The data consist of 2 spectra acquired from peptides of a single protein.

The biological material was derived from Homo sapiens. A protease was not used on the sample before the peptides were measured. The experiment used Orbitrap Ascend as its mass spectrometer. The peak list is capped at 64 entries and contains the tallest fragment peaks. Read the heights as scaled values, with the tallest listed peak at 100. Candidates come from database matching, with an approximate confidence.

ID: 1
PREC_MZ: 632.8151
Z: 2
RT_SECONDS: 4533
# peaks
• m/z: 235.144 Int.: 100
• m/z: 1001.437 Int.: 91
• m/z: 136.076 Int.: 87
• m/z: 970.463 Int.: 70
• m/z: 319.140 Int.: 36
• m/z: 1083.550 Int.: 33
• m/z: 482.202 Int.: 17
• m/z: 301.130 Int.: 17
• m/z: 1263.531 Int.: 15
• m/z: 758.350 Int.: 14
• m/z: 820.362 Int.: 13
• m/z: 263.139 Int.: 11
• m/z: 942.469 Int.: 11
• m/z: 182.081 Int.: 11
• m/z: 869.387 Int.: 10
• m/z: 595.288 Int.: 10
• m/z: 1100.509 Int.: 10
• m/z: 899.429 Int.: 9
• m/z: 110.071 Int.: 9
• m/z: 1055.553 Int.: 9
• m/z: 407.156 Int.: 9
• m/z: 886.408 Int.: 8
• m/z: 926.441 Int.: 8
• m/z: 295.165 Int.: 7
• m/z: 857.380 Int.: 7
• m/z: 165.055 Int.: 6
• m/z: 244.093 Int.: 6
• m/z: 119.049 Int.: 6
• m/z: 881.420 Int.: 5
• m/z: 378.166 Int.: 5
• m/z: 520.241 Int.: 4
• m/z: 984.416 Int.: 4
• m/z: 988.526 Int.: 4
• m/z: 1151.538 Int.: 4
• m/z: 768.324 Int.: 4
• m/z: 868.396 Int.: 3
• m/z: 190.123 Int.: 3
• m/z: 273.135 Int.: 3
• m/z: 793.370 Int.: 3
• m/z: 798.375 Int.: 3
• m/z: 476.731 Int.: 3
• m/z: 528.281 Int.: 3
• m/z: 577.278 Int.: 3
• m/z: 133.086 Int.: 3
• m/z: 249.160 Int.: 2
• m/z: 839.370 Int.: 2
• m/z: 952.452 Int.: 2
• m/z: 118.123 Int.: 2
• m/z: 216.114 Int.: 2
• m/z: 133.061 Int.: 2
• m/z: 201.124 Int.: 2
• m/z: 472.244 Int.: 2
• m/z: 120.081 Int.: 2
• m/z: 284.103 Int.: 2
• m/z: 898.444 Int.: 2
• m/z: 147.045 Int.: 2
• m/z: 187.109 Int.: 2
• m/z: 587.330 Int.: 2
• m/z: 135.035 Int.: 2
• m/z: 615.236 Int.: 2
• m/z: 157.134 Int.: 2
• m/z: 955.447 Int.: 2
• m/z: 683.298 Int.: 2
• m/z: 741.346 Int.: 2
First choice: ISDRYYTALY
Reliability: 0.99
Annotated peaks: [(136.076, "Y immonium"), (182.081, "y1"), (201.124, "b2"), (295.165, "y2"), (476.731, "b8-H2O^2"), (793.370, "y6"), (798.375, "b6"), (881.420, "b7-H2O"), (899.429, "b7"), (942.469, "a8"), (952.452, "b8-H2O"), (970.463, "b8"), (1055.553, "a9"), (1083.550, "b9"), (1151.538, "y9")]
Likely co-fragmented peptide: YVDQYLYHY (2+, m/z 632.29): b2 263.139, y2 319.140, b3 378.166, y3 482.202, y4 595.288, y5 758.350, y6 886.408, y7 1001.437, y8 1100.509

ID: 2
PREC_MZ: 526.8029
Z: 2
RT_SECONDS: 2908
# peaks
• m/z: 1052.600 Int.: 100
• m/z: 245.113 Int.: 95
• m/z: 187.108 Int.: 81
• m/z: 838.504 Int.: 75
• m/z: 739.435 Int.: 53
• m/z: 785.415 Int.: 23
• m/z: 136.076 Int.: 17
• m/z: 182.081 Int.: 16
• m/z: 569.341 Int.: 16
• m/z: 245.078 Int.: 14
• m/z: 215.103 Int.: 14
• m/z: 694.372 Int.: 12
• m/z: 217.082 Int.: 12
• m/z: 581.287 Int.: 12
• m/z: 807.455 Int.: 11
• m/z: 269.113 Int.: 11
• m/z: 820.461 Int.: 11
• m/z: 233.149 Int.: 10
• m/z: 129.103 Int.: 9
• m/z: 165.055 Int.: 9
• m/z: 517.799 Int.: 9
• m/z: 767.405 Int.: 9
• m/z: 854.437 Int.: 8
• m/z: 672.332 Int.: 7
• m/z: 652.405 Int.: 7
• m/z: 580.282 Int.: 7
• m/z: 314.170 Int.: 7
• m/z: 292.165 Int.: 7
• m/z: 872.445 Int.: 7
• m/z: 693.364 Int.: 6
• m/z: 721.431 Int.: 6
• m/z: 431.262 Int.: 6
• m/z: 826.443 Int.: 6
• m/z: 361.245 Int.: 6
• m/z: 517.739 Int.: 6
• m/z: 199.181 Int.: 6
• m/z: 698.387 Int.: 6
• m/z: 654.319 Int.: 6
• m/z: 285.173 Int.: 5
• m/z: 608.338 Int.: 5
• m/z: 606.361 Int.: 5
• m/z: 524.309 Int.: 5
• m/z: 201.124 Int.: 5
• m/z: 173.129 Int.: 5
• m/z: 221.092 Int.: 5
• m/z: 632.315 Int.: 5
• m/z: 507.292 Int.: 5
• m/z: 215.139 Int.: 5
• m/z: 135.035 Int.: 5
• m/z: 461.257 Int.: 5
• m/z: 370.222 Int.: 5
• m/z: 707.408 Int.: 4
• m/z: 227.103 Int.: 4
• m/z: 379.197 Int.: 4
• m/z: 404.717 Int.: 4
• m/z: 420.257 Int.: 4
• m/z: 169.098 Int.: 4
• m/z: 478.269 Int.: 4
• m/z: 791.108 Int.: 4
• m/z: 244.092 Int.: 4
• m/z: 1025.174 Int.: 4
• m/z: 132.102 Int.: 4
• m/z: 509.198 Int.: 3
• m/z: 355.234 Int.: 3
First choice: DVVSKYKTL
Reliability: 0.99
Annotated peaks: [(132.102, "y1"), (136.076, "Y immonium"), (187.108, "a2"), (215.103, "b2"), (215.139, "y2-H2O"), (233.149, "y2"), (314.170, "b3"), (361.245, "y3"), (370.222, "y6^2"), (379.197, "int(SKY)"), (461.257, "b8^2"), (478.269, "int(VSKY)"), (507.292, "int(SKYK)"), (517.799, "parent-H2O^2"), (524.309, "y4"), (652.405, "y5"), (721.431, "y6-H2O"), (739.435, "y6"), (820.461, "b7"), (838.504, "y7"), (1052.600, "parent")]

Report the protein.
CCAAT/enhancer-binding protein zeta (CEBPZ, Q03701).

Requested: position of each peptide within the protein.
DVVSKYKTL (200-208), ISDRYYTALY (540-549).

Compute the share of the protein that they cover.
A total of 19 of 1054 residues (2%).